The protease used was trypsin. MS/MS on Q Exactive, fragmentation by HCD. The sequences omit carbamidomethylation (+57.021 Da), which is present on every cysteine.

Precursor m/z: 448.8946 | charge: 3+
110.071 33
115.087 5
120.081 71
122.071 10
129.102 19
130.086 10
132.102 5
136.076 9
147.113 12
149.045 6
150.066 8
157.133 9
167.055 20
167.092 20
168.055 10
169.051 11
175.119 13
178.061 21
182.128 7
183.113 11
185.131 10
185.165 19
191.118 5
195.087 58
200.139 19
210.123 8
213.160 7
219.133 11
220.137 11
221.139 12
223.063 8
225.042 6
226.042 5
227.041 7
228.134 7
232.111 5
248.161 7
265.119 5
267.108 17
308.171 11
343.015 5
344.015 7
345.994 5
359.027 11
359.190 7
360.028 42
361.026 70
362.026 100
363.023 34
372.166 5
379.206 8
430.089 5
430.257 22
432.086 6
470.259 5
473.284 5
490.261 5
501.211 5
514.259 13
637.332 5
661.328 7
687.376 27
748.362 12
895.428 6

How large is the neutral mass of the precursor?
1343.662 Da, calculated as (m/z − 1.00728) × 3.

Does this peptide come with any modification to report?
No modifications to list.

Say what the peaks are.
110.071,immonium H
120.081,immonium F
129.102,y1-H2O
130.086,y1-NH3
147.113,y1
167.092,a2
195.087,b2
248.161,y2
308.171,b3
359.190,y3-H2O
372.166,int. SFH
379.206,b4
501.211,int. SFHE
514.259,y4
661.328,y5
748.362,y6
895.428,y7

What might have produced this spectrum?
1) GHLAAFSFHETK	99%

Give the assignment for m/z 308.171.
The peak at m/z 308.171 is assigned to b3, which represents the first 3 residues (GHL), charge 1+.